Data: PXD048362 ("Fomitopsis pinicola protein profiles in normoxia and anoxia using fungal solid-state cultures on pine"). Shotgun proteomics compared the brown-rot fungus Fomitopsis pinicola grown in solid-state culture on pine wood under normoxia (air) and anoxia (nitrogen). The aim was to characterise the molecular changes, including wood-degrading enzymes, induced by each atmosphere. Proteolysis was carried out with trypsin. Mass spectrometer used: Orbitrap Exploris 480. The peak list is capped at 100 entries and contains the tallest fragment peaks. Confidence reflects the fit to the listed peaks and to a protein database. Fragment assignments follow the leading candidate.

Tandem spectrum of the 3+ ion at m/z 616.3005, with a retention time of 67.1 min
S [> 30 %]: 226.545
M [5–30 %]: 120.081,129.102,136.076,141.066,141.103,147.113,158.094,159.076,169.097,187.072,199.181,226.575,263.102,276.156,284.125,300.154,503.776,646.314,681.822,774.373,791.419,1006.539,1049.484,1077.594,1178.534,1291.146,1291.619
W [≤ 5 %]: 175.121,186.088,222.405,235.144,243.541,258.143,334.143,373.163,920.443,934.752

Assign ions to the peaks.
129.102 is y1-H2O, 147.113 is y1, 159.076 is a2, 187.072 is b2, 258.143 is y2-H2O, 276.156 is y2, 300.154 is b3, 646.314 is y10^2+, 681.822 is y11^2+, 774.373 is y13^2+, 791.419 is y6, 920.443 is y7, 1049.484 is y8, 1178.534 is y9, 1291.619 is y10

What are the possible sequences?
DALNAALEEEMLRDEK - secure, 99%

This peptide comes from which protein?
Pyruvate dehydrogenase E1 component subunit beta (DAEQUDRAFT_720512, A0A165U3J7, Daedalea quercina), residues 46 to 61 (shared; other genes: 1).

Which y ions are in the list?
y1, y2, y6, y7, y8, y9, y10, y11 and y13.

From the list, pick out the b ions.
b2 and b3.